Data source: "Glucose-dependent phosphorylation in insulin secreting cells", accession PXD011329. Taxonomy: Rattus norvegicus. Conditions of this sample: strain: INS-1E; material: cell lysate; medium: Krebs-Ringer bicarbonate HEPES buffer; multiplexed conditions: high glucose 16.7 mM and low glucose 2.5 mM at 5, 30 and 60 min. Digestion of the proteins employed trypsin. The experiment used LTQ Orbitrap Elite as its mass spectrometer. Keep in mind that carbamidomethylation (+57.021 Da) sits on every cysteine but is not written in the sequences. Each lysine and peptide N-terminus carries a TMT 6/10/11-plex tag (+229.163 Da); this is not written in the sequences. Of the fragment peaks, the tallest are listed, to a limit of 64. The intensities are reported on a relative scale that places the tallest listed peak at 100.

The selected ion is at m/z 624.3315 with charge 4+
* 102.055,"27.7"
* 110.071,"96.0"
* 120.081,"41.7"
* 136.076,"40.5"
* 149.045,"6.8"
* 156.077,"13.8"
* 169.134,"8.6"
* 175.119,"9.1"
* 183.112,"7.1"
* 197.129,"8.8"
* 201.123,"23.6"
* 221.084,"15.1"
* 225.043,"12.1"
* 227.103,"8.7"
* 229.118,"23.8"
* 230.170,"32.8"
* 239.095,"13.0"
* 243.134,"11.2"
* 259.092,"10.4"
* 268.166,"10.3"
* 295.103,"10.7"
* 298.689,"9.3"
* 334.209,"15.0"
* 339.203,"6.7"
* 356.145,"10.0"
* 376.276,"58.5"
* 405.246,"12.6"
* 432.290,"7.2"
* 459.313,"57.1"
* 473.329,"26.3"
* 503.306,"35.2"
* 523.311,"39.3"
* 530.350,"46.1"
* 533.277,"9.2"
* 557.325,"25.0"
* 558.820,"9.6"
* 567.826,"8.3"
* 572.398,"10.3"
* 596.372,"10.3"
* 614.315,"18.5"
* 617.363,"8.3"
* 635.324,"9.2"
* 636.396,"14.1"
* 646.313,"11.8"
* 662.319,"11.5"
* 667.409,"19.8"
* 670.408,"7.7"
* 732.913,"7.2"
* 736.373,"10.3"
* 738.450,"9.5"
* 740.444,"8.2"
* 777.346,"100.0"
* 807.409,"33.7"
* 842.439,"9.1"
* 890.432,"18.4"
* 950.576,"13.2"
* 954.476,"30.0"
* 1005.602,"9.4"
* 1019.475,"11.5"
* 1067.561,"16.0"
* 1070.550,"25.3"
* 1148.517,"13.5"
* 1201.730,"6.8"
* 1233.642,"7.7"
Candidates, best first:
* DTSEDIEELVEPVAAHGPK (secure, 99%)
Molecular formula: C103[13C]8H178N24[15N]2O38
Precursor error: -1.4 ppm
Bonds covered: 15 of 18
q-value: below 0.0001
Protein's organism: Rattus norvegicus
Observed mass: 2493.297 Da
Stretches of unproven order: D1-S3, P12-V13
Ion assignments: 376.276 is y1+ | 473.329 is y2+ | 530.350 is y3+ | 667.409 is y4+ | 334.209 is y4++ | 738.450 is y5+ | 405.246 is y6++ | 1005.602 is y8+ | 503.306 is y8++ | 567.826 is y9++ | 617.363 is y10++ | 533.277 is b3+ | 662.319 is b4+ | 777.346 is b5+ | 890.432 is b6+ | 1019.475 is b7+ | 1148.517 is b8+ | 558.820 is y9-H2O++ | 169.134 is int(PV-CO) | 197.129 is int(PV) | 201.123 is int(DI-CO) | 227.103 is int(EP) | 229.118 is int(DI) | 243.134 is int(IE) | 259.092 is int(EE) | 268.166 is int(PVA) | 339.203 is int(PVAA) | 102.055 is imm E | 110.071 is imm H | 230.170 is cleaved tag